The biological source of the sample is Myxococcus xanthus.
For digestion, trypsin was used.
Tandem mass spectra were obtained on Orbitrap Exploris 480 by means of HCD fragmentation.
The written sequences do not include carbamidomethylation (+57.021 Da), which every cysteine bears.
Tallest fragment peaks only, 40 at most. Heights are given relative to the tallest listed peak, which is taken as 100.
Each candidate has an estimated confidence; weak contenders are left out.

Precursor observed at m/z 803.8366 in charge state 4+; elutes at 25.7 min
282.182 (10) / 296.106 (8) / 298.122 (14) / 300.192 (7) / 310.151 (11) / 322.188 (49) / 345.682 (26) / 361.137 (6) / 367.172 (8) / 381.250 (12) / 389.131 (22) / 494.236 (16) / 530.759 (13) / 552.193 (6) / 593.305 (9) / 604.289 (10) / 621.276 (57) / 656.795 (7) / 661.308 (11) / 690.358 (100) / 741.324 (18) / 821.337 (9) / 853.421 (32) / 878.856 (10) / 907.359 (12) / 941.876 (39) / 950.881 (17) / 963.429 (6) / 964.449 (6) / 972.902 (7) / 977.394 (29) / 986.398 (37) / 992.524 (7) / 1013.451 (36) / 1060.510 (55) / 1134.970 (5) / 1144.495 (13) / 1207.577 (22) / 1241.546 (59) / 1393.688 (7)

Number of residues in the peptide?
Residues: 29.

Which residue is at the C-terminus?
Arginine, symbol R.

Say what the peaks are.
322.188 = y2 +FR, 494.236 = y4 +GD, 593.305 = y5 +V, 690.358 = y6 +P, 345.682 = y6²⁺, 853.421 = y7 +Y, 1013.451 = y8 +C, 1144.495 = y9 +M, 1241.546 = y10 +P, 621.276 = y10²⁺, 656.795 = y11²⁺ +A, 310.151 = b3 +ATH, 367.172 = b4 +G, 1207.577 = b11, 604.289 = b11²⁺, 661.308 = b13²⁺ +GG, 741.324 = b14²⁺ +C, 821.337 = b15²⁺ +C, 878.856 = b16²⁺ +D, 907.359 = b17²⁺ +G, 950.881 = b18²⁺ +S, 986.398 = b19²⁺ +A, 941.876 = b18-H2O²⁺, 977.394 = b19-H2O²⁺, 389.131 = int. PMC, 552.193 = int. PMCY

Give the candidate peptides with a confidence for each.
#1 ATHGPLMFHQSGGCCDGSAPMCYPVGDFR: 99%

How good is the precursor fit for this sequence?
The m/z calculates to 803.8370, so the error is -0.6 ppm.

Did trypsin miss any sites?
None.

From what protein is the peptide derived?
UDP-glucose 4-epimerase (BHS09_25280, A0AAE6G335), residues 37 to 65 (shared; other genes: 1).